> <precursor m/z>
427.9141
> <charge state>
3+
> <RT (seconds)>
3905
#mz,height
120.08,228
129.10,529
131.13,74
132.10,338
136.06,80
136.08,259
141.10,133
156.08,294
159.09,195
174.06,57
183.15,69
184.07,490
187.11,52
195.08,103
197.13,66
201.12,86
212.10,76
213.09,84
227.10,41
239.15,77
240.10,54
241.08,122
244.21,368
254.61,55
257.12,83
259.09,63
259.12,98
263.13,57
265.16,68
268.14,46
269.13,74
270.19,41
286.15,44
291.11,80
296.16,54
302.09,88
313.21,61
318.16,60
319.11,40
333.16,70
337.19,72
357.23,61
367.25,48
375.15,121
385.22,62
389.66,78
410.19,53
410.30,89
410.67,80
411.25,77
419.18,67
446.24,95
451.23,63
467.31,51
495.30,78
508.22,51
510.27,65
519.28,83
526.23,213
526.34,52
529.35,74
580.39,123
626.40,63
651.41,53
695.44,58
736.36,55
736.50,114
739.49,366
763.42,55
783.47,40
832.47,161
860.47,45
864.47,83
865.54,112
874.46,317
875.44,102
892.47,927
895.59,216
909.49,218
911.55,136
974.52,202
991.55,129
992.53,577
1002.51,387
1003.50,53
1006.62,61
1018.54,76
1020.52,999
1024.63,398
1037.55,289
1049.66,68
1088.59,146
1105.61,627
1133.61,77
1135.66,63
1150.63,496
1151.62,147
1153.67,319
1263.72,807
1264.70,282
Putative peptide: QEERPIRQIL
P(correct): 0.99
Mods: none
Molecular formula: C55H96N18O17
Monoisotopic mass: 1280.7201 Da
Explained intensity: 36%
Cleavages seen: 8 of 9
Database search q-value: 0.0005
Organism: Homo sapiens
Measured neutral mass: 1280.720 Da
Order not fixed by the main ion series: P5-I6
Peaks accounted for: 132.10: y1+, 240.10: b2-H2O+, 241.08: b2-NH3+, 263.13: b4-H2O++, 367.25: int RPI, 446.24: b7-H2O++, 495.30: int PIRQ, 510.27: b8-H2O++, 519.28: b8++, 526.23: b4-NH3+, 529.35: y4+, 736.36: b6-NH3+, 739.49: y6+, 892.47: b7-NH3+, 895.59: y7+, 909.49: b7+, 1006.62: y8-H2O+, 1020.52: b8-NH3+, 1024.63: y8+, 1037.55: b8+, 1133.61: b9-NH3+, 1135.66: y9-H2O+, 1150.63: b9+, 1153.67: y9+

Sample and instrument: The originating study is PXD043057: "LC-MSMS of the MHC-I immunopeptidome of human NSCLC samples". The sample was sourced from Homo sapiens. Conditions of this sample: material: lung tumor tissue; clinical group: non-small cell lung carcinoma; extract: MHC class I immunoprecipitation (W6/32), eluted peptides. These are peptides measured without any protease digest. Source instrument: orbitrap.